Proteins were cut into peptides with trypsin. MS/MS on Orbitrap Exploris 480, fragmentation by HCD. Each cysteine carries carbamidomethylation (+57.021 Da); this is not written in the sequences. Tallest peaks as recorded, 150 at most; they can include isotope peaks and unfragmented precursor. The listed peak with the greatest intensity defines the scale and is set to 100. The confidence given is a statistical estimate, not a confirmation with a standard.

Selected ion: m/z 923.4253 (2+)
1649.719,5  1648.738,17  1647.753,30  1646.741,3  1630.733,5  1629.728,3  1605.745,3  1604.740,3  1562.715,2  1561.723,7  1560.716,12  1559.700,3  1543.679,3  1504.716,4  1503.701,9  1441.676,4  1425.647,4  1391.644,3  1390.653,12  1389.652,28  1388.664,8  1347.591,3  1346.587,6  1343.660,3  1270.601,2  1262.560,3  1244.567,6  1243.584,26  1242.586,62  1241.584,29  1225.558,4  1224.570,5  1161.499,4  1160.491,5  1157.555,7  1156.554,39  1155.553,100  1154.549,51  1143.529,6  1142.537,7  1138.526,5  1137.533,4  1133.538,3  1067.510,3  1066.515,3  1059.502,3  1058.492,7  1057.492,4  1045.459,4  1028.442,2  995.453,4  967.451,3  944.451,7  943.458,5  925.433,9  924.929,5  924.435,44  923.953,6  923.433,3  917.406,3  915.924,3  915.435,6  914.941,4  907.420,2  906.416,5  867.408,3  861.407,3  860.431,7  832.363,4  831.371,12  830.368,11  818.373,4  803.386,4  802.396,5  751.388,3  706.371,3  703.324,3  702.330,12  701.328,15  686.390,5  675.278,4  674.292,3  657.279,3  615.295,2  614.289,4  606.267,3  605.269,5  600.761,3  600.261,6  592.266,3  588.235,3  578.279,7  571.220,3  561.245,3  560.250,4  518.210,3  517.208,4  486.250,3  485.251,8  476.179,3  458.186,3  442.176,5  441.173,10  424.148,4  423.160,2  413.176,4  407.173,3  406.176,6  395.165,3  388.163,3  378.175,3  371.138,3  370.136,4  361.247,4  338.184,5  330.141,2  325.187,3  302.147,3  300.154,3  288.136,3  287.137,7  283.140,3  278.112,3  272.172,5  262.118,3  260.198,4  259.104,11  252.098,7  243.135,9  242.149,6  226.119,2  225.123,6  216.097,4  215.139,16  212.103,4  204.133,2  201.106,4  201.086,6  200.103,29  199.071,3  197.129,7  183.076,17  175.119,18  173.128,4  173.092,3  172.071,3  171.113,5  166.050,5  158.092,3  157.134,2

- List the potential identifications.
  - AQSGNFSPNLESEFYR (firm, 99%)

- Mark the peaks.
    1154.55 y(9)
  200.10 b(2)
  1241.58 y(10)
  175.12 y(1)
  183.08 b(2)-17
  701.33 y(5)
  702.33 y(5) 13C
  830.37 y(6)
  259.10 internal SGN
  441.17 b(5)-17
  485.25 y(3)
  1388.66 y(11)
  287.14 b(3)
  406.18 internal SGNF
  442.18 b(5)-17 13C
  338.18 y(2)
  943.46 y(7)
  1630.73 y(14)-17 13C
  605.27 b(6)
  1138.53 y(9)-17 13C
  1224.57 y(10)-17
  201.11 b(2) 13C
  1137.53 y(9)-17
  675.28 b(7)-17
  1057.49 y(8)
  614.29 y(4)
  486.25 y(3) 13C
  588.24 b(6)-17
  1629.73 y(14)-17
  1559.70 y(13)
  1646.74 y(14)
  674.29 b(7)-18
  158.09 y(1)-17
  325.19 internal PNL
  615.30 y(4) 13C

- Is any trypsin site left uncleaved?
  Zero missed sites.

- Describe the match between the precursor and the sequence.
  +1.7 ppm, based on a calculated m/z of 923.4237.

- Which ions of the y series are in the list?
  y1, y2, y3, y4, y5, y6, y7, y8, y9, y10, y11, y13 and y14.